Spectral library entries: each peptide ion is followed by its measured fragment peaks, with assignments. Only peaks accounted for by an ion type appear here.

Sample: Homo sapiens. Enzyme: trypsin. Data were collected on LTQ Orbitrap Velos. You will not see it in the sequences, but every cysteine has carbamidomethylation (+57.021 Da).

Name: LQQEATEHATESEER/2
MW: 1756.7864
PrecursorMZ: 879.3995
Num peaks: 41
175.119 36 y(1)
225.122 22 b(2)-NH3
230.113 13 int. QE-CO
239.114 13 int. EH-CO
240.098 30 int. QE-H2O
242.149 52 b(2)
257.123 14 int. QQ
258.108 29 int. QE
267.108 5 int. EH
304.161 59 y(2)
329.145 15 int. QEA
338.148 5 int. EHA
353.182 6 b(3)-NH3
368.155 15 int. TEH
370.208 21 b(3)
433.205 5 y(3)
439.192 16 int. ATEH
479.716 8 y(8)²⁺
499.251 6 b(4)
520.234 43 y(4)
621.267 5 y(11)-H2O²⁺
630.273 14 y(11)²⁺
649.278 22 y(5)
727.818 5 b(13)²⁺
728.316 7 b(13)²⁺ 13C
749.823 13 y(13)-H2O²⁺
750.323 99 y(6)
803.350 5 y(7)-H2O
814.343 24 y(14)-NH3²⁺
821.361 78 y(7)
958.418 100 y(8)
1069.448 13 y(9)-H2O
1087.468 46 y(9)
1170.502 6 y(10)-H2O
1188.508 70 y(10)
1259.547 62 y(11)
1370.583 7 y(12)-H2O
1388.592 37 y(12)
1498.640 14 y(13)-H2O
1499.633 17 y(13)-NH3
1516.648 32 y(13)
Estimated confidence: 99%

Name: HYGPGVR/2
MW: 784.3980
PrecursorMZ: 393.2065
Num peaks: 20
70.066 27 P immonium
72.082 31 V immonium
110.072 100 H immonium
112.087 4 R-NH3 immonium
127.086 7 int. GP-CO
136.075 6 Y immonium
155.081 9 int. GP
158.092 6 y(1)-NH3
175.119 20 y(1)
212.102 2 int. GPG
254.150 1 int. PGV
273.134 23 a(2)
301.129 9 b(2)
311.170 2 int. GPGV
331.206 2 y(3)
411.235 4 y(4)-NH3
428.263 11 y(4)
468.256 4 y(5)-NH3
485.282 25 y(5)
648.346 7 y(6)
Estimated confidence: 98%

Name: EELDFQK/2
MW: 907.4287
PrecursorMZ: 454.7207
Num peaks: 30
84.045 51 E-H2O immonium
84.081 16 K-NH3 immonium
86.097 100 L/I immonium
101.071 12 Q immonium
101.108 1 K immonium
102.055 19 a(1)
120.081 29 F immonium
129.102 22 y(1)-H2O
130.086 12 y(1)-NH3
147.113 16 y(1)
201.123 4 int. LD-CO
215.139 1 int. EL-CO
229.118 10 int. LD
231.097 13 a(2)
235.108 12 int. DF-CO
241.082 10 b(2)-H2O
243.134 1 int. EL
257.161 9 y(2)-H2O
258.145 25 y(2)-NH3
259.093 3 b(2)
263.103 5 int. DF
275.171 7 y(2)
276.133 10 int. FQ
354.164 1 b(3)-H2O
376.188 3 int. LDF
391.161 2 int. DFQ
422.239 12 y(3)
520.243 4 y(4)-NH3
537.267 14 y(4)
650.348 7 y(5)
Estimated confidence: 99%

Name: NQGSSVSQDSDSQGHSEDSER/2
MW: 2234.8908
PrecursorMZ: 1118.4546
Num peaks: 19
175.118 47 y(1)
226.081 29 b(2)-NH3
243.109 65 b(2)
283.104 12 b(3)-NH3
300.129 17 b(3)
387.161 9 b(4)
391.193 100 y(3)
456.183 10 b(5)-H2O
506.217 13 y(4)
635.265 9 y(5)
722.295 76 y(6)
832.333 11 y(15)²⁺
859.355 34 y(7)
916.372 78 y(8)
1131.465 100 y(10)
1333.512 50 y(12)
1334.525 60 y(12) 13C
1448.559 43 y(13)
1663.635 56 y(15)
Estimated confidence: 99%